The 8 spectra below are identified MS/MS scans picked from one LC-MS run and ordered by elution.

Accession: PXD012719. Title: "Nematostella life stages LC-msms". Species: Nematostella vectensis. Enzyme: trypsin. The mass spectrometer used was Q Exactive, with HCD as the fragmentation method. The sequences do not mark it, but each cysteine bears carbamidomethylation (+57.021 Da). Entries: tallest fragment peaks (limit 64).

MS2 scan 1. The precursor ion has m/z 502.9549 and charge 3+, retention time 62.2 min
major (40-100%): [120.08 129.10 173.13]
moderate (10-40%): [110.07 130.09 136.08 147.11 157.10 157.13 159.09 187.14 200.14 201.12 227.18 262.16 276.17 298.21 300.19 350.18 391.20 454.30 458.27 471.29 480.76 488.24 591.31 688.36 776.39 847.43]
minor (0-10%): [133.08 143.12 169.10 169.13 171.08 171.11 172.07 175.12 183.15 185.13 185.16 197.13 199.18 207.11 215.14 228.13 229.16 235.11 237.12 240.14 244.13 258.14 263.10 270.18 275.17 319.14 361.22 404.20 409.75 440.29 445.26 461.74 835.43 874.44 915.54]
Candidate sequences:
1. SIFKDPPHLPVQK isolated at M+1 (confident)
Monoisotopic mass: 1504.8402 Da
Source protein: Uncharacterized protein (NEMVEDRAFT_v1g197490, A7RI76)
Species: Nematostella vectensis
Residues the ladder does not order: S1-I2, F3-D5, P10-V11
Labelled peaks: 110.07 Imm-H; 120.08 Imm-F; 129.10 y1-H2O; 130.09 y1-NH3; 147.11 y1; 169.13 int PV-CO; 173.13 a2; 197.13 int PV; 200.14 int VQ-CO; 201.12 b2; 228.13 int VQ; 244.13 int KD; 258.14 y2-NH3; 275.17 y2; 276.17 int FK; 361.22 y6++; 391.20 int FKD; 409.75 y7++; 445.26 int PPHL; 458.27 y8++; 461.74 b8++; 471.29 y4; 591.31 b5; 915.54 y8

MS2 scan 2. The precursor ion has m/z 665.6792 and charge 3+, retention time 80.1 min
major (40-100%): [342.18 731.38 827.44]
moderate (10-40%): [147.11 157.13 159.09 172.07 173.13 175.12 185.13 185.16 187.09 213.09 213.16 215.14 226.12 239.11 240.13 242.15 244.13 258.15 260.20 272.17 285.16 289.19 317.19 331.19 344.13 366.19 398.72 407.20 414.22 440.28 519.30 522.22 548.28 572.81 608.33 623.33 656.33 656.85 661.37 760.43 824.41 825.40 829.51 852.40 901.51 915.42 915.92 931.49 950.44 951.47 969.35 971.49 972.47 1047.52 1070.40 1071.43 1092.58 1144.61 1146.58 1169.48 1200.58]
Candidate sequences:
1. LANTNHPAMITVPDMVAAK isolated at M+1 (probable)
Monoisotopic mass: 1993.0125 Da
Source protein: Heat shock protein 75 kDa, mitochondrial (NEMVEDRAFT_v1g162107, A7RS03)
Species: Nematostella vectensis
Residues the ladder does not order: L1-A2, N3-M9, T11-V12, P13-D14, M15-V16
Labelled peaks: 147.11 y1; 157.13 a2; 185.13 b2; 242.15 int VAA; 289.19 y3; 344.13 int PDM; 366.19 y7++; 519.30 y5; 731.38 y7; 931.49 y9; 950.44 b9; 1146.58 b11-H2O

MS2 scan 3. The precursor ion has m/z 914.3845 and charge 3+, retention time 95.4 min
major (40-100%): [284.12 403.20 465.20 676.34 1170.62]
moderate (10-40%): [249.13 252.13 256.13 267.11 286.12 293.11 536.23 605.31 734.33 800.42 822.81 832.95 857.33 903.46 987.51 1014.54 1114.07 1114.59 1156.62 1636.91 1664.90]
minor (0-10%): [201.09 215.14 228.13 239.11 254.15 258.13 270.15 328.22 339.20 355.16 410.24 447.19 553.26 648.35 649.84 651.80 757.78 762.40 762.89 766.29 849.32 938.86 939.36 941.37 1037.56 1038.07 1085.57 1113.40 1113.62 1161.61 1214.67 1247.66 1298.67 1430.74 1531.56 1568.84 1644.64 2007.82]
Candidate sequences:
1. AEITCHDNGDGSCNISYLPTAPGEY (probable)
Monoisotopic mass: 2740.1381 Da
Precursor error: -2.3 ppm
Source protein: Calponin-homology (CH) domain-containing protein (NEMVEDRAFT_v1g239614, A7RNL3)
Species: Nematostella vectensis
Specificity: one end was not made by the enzyme
Residues the ladder does not order: A1-E2, I3-N8, G9-N14, S16-L18, P19-T20, P22-Y25
Labelled peaks: 201.09 b2; 252.13 int PTA-H2O; 270.15 int PTA; 284.12 int PGE; 293.11 y2-H2O; 355.16 int APGE; 447.19 y4-H2O; 465.20 y4; 536.23 y5; 553.26 int PTAPGE; 734.33 y7; 757.78 b14-NH3++; 766.29 b14++; 822.81 b15++; 857.33 b16-H2O++; 938.86 b17-H2O++; 939.36 b17-NH3++; 941.37 b8; 1531.56 b14; 1644.64 b15; 2007.82 b18

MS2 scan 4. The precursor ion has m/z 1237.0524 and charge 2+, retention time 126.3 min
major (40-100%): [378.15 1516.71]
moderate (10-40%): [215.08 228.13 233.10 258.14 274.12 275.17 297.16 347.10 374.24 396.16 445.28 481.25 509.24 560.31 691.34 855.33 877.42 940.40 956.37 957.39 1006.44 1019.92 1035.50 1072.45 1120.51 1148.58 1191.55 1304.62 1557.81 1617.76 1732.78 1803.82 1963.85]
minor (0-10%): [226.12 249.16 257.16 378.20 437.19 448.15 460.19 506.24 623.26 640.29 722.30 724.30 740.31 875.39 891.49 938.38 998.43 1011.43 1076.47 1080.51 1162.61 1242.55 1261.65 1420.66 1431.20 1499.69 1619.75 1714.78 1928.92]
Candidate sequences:
1. MTYLCADTPDLANEWMDAVQK isolated at M+1 (confident)
Monoisotopic mass: 2471.0807 Da
Source protein: Ras GTPase-activating protein 1 (NEMVEDRAFT_v1g190378, A7SJB4)
Species: Nematostella vectensis
Residues the ladder does not order: M1-T2, P9-D10, N13-E14, Q20-K21
Labelled peaks: 215.08 b2-H2O; 228.13 int VQ; 233.10 b2; 257.16 y2-H2O; 258.14 y2-NH3; 274.12 int LC; 275.17 y2; 347.10 int CAD; 374.24 y3; 378.15 b3-H2O; 378.20 int TYL; 396.16 b3; 437.19 int YLC; 445.28 y4; 448.15 int CADT; 460.19 int LCAD; 481.25 a4; 509.24 b4; 560.31 y5; 640.29 int PDLANE; 691.34 y6; 722.30 b6-H2O; 740.31 b6; 855.33 b7; 877.42 y7; 938.38 b8-H2O; 1120.51 y9; 1191.55 y10; 1304.62 y11; 1499.69 y13-NH3; 1516.71 y13; 1617.76 y14; 1714.78 y15-H2O; 1732.78 y15; 1803.82 y16; 1963.85 y17

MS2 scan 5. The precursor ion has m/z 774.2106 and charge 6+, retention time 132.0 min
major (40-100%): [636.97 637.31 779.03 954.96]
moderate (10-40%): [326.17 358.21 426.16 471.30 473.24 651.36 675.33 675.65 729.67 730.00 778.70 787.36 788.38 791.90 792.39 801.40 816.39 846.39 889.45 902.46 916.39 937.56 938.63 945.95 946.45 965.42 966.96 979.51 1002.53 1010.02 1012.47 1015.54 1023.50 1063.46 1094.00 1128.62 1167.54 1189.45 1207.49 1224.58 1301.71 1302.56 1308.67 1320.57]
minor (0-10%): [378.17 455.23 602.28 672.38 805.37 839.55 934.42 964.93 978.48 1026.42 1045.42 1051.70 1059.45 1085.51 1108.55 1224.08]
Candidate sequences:
1. EITFENAEELTEEGKPFLLLFYDPNDHHSIEEFKEEVAK isolated at M+3 (probable)
Monoisotopic mass: 4636.2173 Da
Source protein: Thioredoxin domain-containing protein (NEMVEDRAFT_v1g237233, A7SG87)
Species: Nematostella vectensis
Residues the ladder does not order: E1-A7, L10-L19, P24-D26, S29-I30, E32-K39
Labelled peaks: 326.17 b3-H2O; 358.21 int PFL; 378.17 int TFE; 426.16 int FYD; 471.30 int PFLL; 473.24 b4-H2O; 602.28 b5-H2O; 636.97 y16+++; 637.31 y16+++ 13C; 729.67 y18+++; 730.00 y18+++ 13C; 778.70 y19+++; 779.03 y19+++ 13C; 787.36 b7-H2O; 791.90 y13++; 792.39 y13++ 13C; 805.37 b7; 816.39 y20+++; 934.42 b8; 945.95 y16-H2O++; 946.45 y16-NH3++; 954.96 y16++; 979.51 y8; 1012.47 y17++; 1063.46 b9; 1094.00 y18++; 1108.55 y9; 1167.54 y19++; 1224.08 y20++; 1224.58 y20++ 13C; 1308.67 y11

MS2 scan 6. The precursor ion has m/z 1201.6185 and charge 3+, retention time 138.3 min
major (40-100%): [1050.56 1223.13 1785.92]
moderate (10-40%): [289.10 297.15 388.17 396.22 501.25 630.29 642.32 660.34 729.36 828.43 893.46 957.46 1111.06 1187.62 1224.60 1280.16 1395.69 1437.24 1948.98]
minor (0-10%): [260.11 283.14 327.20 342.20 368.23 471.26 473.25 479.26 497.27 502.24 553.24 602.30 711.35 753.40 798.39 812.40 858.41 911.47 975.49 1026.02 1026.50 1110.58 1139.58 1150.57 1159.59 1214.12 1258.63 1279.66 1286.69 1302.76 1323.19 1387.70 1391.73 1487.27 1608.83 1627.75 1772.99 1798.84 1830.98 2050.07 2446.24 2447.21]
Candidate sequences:
1. GACVLEVVESIPQGLTYPSSEVVHPSIYSGWLK isolated at M+1 (confident)
Monoisotopic mass: 3600.8174 Da
Source protein: PLD phosphodiesterase domain-containing protein (NEMVEDRAFT_v1g96298, A7RWQ4)
Species: Nematostella vectensis
Residues the ladder does not order: G1-C3, P12-Q13, G14-T16, P18-V22, P25-I27, Y28-K33
Labelled peaks: 260.11 int CV; 283.14 int PQG; 289.10 b3; 342.20 int VLE; 388.17 b4; 396.22 int IPQG; 473.25 a5; 497.27 int PQGLT; 501.25 b5; 602.30 a6; 630.29 b6; 660.34 int PQGLTY; 711.35 b7-H2O; 729.36 b7; 753.40 y6; 828.43 b8; 893.46 y16++; 957.46 b9; 1050.56 y9; 1110.58 y20++; 1139.58 b11-H2O; 1187.62 y10; 1214.12 y22-H2O++; 1223.13 y22++; 1279.66 y23++; 1280.16 y23++ 13C; 1286.69 y11; 1323.19 y24++; 1387.70 y25++; 1437.24 y26++; 1785.92 y16; 1948.98 y17

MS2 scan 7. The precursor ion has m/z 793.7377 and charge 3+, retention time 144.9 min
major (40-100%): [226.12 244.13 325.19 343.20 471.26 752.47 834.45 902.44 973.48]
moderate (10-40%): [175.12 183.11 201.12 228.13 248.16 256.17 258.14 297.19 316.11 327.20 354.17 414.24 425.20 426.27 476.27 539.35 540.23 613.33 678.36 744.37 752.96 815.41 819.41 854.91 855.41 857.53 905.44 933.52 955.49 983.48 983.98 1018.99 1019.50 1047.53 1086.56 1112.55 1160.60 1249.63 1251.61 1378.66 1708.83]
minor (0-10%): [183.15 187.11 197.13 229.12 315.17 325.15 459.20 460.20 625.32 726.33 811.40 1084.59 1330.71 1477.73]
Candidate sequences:
1. (carb)-ISVAGVTSGSVEYLASAMHEVTK (probable)
Monoisotopic mass: 2378.1788 Da
Precursor error: +5.2 ppm
Source protein: Aspartate aminotransferase (NEMVEDRAFT_v1g86861, A7RMR5)
Species: Nematostella vectensis
Residues the ladder does not order: I1-S2, G9-V11, E20-V21, T22-K23
Labelled peaks: 183.11 int VT-H2O; 187.11 int SV; 201.12 int VT; 226.12 b2-H2O; 228.13 int VAG; 229.12 int VE; 244.13 b2; 248.16 y2; 258.14 int SVA; 315.17 int SVAG; 325.19 b3-H2O; 327.20 int VAGV; 343.20 b3; 414.24 b4; 471.26 b5; 476.27 y4; 613.33 y5; 625.32 y11++; 744.37 y6; 811.40 y15++; 815.41 y7; 854.91 y16++; 855.41 y16++ 13C; 902.44 y8; 905.44 y17++; 973.48 y9; 983.48 y19++; 983.98 y19++ 13C; 1018.99 y20++; 1019.50 y20++ 13C; 1086.56 y10; 1112.55 b12-H2O; 1249.63 y11; 1378.66 y12; 1708.83 y16

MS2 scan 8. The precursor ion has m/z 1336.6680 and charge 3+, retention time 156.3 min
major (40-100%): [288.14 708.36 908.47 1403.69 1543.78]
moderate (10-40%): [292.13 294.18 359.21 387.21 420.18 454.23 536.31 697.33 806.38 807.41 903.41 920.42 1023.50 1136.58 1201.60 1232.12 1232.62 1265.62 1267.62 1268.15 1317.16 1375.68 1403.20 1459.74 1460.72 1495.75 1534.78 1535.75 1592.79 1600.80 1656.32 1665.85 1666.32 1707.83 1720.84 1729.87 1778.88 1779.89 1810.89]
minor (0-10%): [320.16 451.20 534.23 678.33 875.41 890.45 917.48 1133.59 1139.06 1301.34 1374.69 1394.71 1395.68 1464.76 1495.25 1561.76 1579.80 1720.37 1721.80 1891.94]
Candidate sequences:
1. MVGVYQQNPALGDVASVEQQLAENAKELDTVGDELFK isolated at M+2 (confident)
Monoisotopic mass: 4004.9677 Da
Source protein: Uncharacterized protein (NEMVEDRAFT_v1g160673, A7RMS6)
Species: Nematostella vectensis
Residues the ladder does not order: M1-G3, Y5-Q6, S16-V17, E18-Q20, E23-N24, A25-K26, T30-V31, G32-D33, E34-L35, F36-K37
Labelled peaks: 288.14 b3; 292.13 int YQ; 294.18 y2; 320.16 int GVY; 359.21 a4; 387.21 b4; 420.18 int YQQ; 454.23 int PALGD; 534.23 int YQQN; 536.31 y4; 678.33 b6; 708.36 y6; 806.38 b7; 890.45 y8-H2O; 903.41 b8-NH3; 908.47 y8; 920.42 b8; 1023.50 y9; 1136.58 y10; 1139.06 y20++; 1201.60 b11; 1232.12 y22++; 1232.62 y22++ 13C; 1265.62 y11; 1267.62 y23++; 1317.16 y24++; 1374.69 y25++; 1403.20 y26++; 1403.69 y26++ 13C; 1459.74 y27++; 1464.76 y13; 1495.25 y28++; 1495.75 y28++ 13C; 1534.78 y29-H2O++; 1543.78 b15; 1561.76 y14-NH3; 1600.80 y30++; 1656.32 y31-NH3++; 1707.83 y15; 1720.37 y32-NH3++; 1729.87 b17; 1778.88 y16; 1779.89 y16 13C; 1891.94 y17